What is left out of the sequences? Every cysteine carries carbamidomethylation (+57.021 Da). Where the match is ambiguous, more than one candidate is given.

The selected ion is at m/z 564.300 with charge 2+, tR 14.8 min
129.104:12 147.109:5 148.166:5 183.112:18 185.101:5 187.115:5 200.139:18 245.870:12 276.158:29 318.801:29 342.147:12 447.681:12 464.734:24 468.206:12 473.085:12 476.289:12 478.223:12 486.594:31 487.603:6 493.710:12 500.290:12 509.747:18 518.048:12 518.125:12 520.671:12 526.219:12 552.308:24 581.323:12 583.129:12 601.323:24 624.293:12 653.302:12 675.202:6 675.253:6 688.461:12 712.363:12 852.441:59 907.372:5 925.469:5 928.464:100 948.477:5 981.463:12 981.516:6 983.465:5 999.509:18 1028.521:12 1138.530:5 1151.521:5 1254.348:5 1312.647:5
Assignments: [(276.158, "y2"), (601.323, "y5"), (928.464, "y8"), (464.734, "y8²⁺"), (999.509, "y9"), (200.139, "b2"), (852.441, "b8"), (129.104, "y1-H2O"), (712.363, "y6-H2O"), (183.112, "b2-NH3")]
Best match: KAPTEPIDEK
ID confidence: 90%
Could also be: none in contention
Modifications: none; Molecular formula: C49H82N12O18; Matched intensity: 43%; Bond coverage: 4 of 9; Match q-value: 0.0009; Stretches of unproven order: P3-E5, P6-D8, E9-K10

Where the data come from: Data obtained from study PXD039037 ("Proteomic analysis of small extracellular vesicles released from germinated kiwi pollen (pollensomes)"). Species of origin: Actinidia chinensis. The proteins were cleaved with trypsin. The data come from TripleTOF 6600.